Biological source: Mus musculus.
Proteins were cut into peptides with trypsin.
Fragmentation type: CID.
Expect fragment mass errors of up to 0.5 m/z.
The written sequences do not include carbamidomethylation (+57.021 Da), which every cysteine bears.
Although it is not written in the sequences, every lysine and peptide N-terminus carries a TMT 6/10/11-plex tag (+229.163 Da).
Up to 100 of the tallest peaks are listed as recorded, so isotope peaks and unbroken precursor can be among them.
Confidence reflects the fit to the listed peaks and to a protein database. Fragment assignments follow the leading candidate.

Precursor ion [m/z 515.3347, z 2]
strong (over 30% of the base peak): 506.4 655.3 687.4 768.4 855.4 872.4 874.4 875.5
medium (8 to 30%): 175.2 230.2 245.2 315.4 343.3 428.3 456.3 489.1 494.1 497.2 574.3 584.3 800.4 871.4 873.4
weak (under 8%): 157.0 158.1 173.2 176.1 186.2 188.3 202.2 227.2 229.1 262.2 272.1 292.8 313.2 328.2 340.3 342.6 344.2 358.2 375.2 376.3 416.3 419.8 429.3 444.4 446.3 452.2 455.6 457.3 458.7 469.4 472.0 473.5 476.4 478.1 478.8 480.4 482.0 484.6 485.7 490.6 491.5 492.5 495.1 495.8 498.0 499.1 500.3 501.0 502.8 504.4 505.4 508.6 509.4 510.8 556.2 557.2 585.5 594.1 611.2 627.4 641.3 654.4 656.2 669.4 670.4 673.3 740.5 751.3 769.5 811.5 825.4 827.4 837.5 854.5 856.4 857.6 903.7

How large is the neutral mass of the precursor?
Take the m/z, subtract 1.00728, multiply what remains by 2, and you get 1028.655 Da.

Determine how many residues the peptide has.
Residues: 7.

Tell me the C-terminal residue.
Arginine [R].

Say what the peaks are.
y_1 +R at 175.2, y_2 +S at 262.2, y_3 +I at 375.2, y_4 +A at 446.3, y_5 +Q at 574.3, y_6 +L at 687.4, b_1 +L at 343.3, b_2 +L at 456.3, b_3 +Q at 584.3, b_4 +A at 655.3, b_5 +I at 768.4, b_6 +S at 855.4, y_1-NH3 at 158.1, y_2-NH3 at 245.2, y_3-NH3 at 358.2, b_6-H2O at 837.5, a_1 at 315.4, a_2 at 428.3, a_4 at 627.4, a_5 at 740.5, prec-H2O²⁺ at 506.4, b_2 13C at 457.3, b_3 13C at 585.5, b_4 13C at 656.2, b_5 13C at 769.5, b_6 13C at 856.4

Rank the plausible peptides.
LLQAISR
Estimated probability: 0.98